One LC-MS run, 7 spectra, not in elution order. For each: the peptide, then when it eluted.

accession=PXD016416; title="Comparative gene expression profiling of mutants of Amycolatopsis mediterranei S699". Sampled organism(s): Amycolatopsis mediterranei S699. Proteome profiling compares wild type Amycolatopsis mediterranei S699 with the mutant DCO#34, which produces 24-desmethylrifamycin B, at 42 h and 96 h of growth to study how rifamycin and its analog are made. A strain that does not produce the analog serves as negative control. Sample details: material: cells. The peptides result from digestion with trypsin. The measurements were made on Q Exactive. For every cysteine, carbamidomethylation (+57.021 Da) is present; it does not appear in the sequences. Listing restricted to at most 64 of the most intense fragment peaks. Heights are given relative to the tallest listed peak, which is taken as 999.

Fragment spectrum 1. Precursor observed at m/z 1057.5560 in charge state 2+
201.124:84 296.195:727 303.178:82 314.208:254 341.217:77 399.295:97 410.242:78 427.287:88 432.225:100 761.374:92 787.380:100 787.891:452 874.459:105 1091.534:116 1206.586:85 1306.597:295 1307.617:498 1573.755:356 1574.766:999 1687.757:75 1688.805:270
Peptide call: VTLINPGITDTDILTDEQR
ID confidence: 0.99
Identified fragments:
m/z 303.18: y2
m/z 432.23: y3
m/z 761.37: y6
m/z 874.46: y7
m/z 1306.60: y11
m/z 1573.76: y14
m/z 787.38: y14(2+)
m/z 201.12: b2
m/z 314.21: b3
m/z 427.29: b4
m/z 296.20: b3-H2O
m/z 399.30: a4
m/z 341.22: LIN internal
RT (min): 50.6

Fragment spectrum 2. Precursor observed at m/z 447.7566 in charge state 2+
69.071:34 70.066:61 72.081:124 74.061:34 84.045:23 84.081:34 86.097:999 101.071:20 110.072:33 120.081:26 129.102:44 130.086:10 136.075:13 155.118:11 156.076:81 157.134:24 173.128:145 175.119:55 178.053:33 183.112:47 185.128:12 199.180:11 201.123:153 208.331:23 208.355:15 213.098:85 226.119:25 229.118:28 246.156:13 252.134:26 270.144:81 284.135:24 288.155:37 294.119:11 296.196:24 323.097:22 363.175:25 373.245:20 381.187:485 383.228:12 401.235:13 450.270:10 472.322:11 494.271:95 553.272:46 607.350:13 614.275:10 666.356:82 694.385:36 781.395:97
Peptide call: ISSLLPAGH
ID confidence: 0.99
Identified fragments:
m/z 156.08: y1
m/z 213.10: y2
m/z 284.14: y3
m/z 381.19: y4
m/z 494.27: y5
m/z 607.35: y6
m/z 694.39: y7
m/z 201.12: b2
m/z 288.16: b3
m/z 401.24: b4
m/z 363.18: y4-H2O
m/z 183.11: b2-H2O
m/z 270.14: b3-H2O
m/z 383.23: b4-H2O
m/z 173.13: a2
m/z 373.25: a4
m/z 226.12: PAG internal
m/z 70.07: imm. P
m/z 86.10: imm. L/I
m/z 110.07: imm. H
RT (min): 36.0

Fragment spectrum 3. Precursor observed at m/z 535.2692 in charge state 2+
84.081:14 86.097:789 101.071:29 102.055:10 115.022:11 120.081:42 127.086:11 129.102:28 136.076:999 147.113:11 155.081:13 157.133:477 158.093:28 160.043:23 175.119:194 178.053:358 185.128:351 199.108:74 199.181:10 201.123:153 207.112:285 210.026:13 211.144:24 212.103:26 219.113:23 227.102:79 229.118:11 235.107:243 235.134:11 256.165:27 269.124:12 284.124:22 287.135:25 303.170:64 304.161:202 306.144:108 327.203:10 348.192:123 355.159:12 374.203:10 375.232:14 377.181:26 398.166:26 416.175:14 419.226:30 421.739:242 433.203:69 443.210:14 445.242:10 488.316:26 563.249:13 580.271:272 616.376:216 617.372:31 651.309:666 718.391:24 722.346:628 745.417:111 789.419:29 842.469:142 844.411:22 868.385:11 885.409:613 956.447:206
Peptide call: LAYAAFEER
ID confidence: 0.99
Identified fragments:
m/z 175.12: y1
m/z 304.16: y2
m/z 433.20: y3
m/z 580.27: y4
m/z 651.31: y5
m/z 722.35: y6
m/z 885.41: y7
m/z 443.21: y7(2+)
m/z 956.45: y8
m/z 185.13: b2
m/z 348.19: b3
m/z 419.23: b4
m/z 158.09: y1-NH3
m/z 287.14: y2-NH3
m/z 416.18: y3-NH3
m/z 563.25: y4-NH3
m/z 868.39: y7-NH3
m/z 157.13: a2
m/z 207.11: AY-CO internal
m/z 219.11: AF internal
m/z 235.11: AY internal
m/z 306.14: AYA internal
m/z 377.18: AYAA internal
m/z 86.10: imm. L/I
m/z 102.06: imm. E
m/z 120.08: imm. F
m/z 136.08: imm. Y
RT (min): 37.6

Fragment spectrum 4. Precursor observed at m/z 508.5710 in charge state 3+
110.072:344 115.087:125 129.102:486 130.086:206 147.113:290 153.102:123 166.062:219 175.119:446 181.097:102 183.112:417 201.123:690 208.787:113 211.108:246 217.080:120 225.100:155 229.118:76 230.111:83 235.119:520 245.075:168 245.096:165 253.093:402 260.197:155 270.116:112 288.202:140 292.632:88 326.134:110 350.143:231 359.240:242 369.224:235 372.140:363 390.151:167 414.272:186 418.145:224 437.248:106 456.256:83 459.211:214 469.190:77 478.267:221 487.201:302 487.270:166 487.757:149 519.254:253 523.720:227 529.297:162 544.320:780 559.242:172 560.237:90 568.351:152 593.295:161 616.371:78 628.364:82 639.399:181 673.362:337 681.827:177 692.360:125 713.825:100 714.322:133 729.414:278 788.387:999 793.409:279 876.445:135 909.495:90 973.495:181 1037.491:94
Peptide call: PHDHPM[Oxidation]TVDAM[Oxidation]LK
ID confidence: 0.99
Identified fragments:
m/z 147.11: y1
m/z 260.20: y2
m/z 478.27: y4
m/z 593.30: y5
m/z 692.36: y6
m/z 793.41: y7
m/z 1037.49: y9
m/z 519.25: y9(2+)
m/z 713.83: y12(2+)
m/z 235.12: b2
m/z 350.14: b3
m/z 487.20: b4
m/z 292.63: b5(2+)
m/z 523.72: b9(2+)
m/z 559.24: b10(2+)
m/z 129.10: y1-H2O
m/z 130.09: y1-NH3
m/z 414.27: y4-CH4SO
m/z 529.30: y5-CH4SO
m/z 628.36: y6-CH4SO
m/z 729.41: y7-CH4SO
m/z 876.45: y8-CH4SO
m/z 973.50: y9-CH4SO
m/z 681.83: y12-CH4SO(2+)
m/z 469.19: b4-H2O
m/z 459.21: a4
m/z 390.15: HDH internal
m/z 560.24: PM[Oxidation]TVD internal
m/z 110.07: imm. H
m/z 714.32: y12(2+) 13C
RT (min): 25.3

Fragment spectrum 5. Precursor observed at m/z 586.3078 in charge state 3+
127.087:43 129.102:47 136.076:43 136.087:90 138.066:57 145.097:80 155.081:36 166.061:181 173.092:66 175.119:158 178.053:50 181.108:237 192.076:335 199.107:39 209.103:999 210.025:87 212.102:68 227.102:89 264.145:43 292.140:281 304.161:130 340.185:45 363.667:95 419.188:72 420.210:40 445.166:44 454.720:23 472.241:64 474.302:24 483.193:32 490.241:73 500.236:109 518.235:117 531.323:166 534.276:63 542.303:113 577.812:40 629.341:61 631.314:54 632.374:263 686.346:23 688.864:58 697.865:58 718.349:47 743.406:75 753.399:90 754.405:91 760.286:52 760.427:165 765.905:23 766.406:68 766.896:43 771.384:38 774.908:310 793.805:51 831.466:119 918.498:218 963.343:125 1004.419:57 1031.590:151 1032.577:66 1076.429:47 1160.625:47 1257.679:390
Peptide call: AHPGHPELSAQTGSIVR
ID confidence: 0.99
Identified fragments:
m/z 175.12: y1
m/z 474.30: y4
m/z 531.32: y5
m/z 632.37: y6
m/z 760.43: y7
m/z 831.47: y8
m/z 918.50: y9
m/z 1031.59: y10
m/z 1160.63: y11
m/z 1257.68: y12
m/z 629.34: y12(2+)
m/z 697.87: y13(2+)
m/z 774.91: y15(2+)
m/z 209.10: b2
m/z 500.24: b5
m/z 363.67: b7(2+)
m/z 420.21: b8(2+)
m/z 743.41: y7-NH3
m/z 688.86: y13-H2O(2+)
m/z 765.91: y15-H2O(2+)
m/z 454.72: b9-H2O(2+)
m/z 490.24: b10-H2O(2+)
m/z 181.11: a2
m/z 472.24: a5
m/z 127.09: PG-CO internal
m/z 155.08: PG internal
m/z 199.11: PE-CO internal
m/z 227.10: PE internal
m/z 292.14: HPG internal
m/z 340.19: PEL internal
m/z 518.24: PGHPE internal
m/z 631.31: PGHPEL internal
RT (min): 30.6

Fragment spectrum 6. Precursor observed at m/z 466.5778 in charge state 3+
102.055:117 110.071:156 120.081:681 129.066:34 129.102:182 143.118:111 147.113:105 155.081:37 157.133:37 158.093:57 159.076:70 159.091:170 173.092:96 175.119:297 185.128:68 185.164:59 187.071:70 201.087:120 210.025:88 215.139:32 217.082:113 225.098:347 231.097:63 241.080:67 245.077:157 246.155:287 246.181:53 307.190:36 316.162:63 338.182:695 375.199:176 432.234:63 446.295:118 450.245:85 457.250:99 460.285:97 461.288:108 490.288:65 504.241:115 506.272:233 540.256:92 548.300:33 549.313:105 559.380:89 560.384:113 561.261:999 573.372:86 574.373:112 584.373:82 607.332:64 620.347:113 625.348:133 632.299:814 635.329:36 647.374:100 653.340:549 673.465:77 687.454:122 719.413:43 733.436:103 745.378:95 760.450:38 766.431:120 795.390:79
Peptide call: SHIPAFLAGEEAR
ID confidence: 0.99
Identified fragments:
m/z 175.12: y1
m/z 246.16: y2
m/z 375.20: y3
m/z 504.24: y4
m/z 561.26: y5
m/z 632.30: y6
m/z 745.38: y7
m/z 225.10: b2
m/z 338.18: b3
m/z 506.27: b5
m/z 653.34: b6
m/z 766.43: b7
m/z 158.09: y1-NH3
m/z 635.33: b6-H2O
m/z 625.35: a6
m/z 129.07: AG internal
m/z 157.13: LA-CO internal
m/z 159.08: GE-CO internal
m/z 173.09: EA-CO internal
m/z 185.13: LA internal
m/z 187.07: GE internal
m/z 201.09: EA internal
m/z 316.16: PAF internal
m/z 102.06: imm. E
m/z 110.07: imm. H
m/z 120.08: imm. F
RT (min): 38.8

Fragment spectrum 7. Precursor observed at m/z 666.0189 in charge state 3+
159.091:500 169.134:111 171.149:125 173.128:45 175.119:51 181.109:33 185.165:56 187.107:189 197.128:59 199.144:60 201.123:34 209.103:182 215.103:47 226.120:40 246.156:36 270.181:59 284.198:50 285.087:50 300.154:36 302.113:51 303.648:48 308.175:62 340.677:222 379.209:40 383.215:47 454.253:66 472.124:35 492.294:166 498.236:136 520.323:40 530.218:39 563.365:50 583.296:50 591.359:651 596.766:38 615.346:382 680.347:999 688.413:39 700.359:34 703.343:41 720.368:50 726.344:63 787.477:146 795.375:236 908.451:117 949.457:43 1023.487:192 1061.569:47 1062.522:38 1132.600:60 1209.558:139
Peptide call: AHGLLVPVWDLDPEAHAR
ID confidence: 0.99
Identified fragments:
m/z 175.12: y1
m/z 246.16: y2
m/z 383.22: y3
m/z 454.25: y4
m/z 583.30: y5
m/z 680.35: y6
m/z 340.68: y6(2+)
m/z 795.38: y7
m/z 908.45: y8
m/z 1023.49: y9
m/z 1209.56: y10
m/z 703.34: y12(2+)
m/z 209.10: b2
m/z 379.21: b4
m/z 492.29: b5
m/z 591.36: b6
m/z 688.41: b7
m/z 787.48: b8
m/z 596.77: y10-NH3(2+)
m/z 181.11: a2
m/z 563.37: a6
m/z 169.13: VP-CO internal
m/z 197.13: VP internal
m/z 284.20: GLL internal
m/z 302.11: WD internal
m/z 498.24: PVWD internal
m/z 726.34: PVWDLD internal
m/z 159.09: imm. W
RT (min): 48.2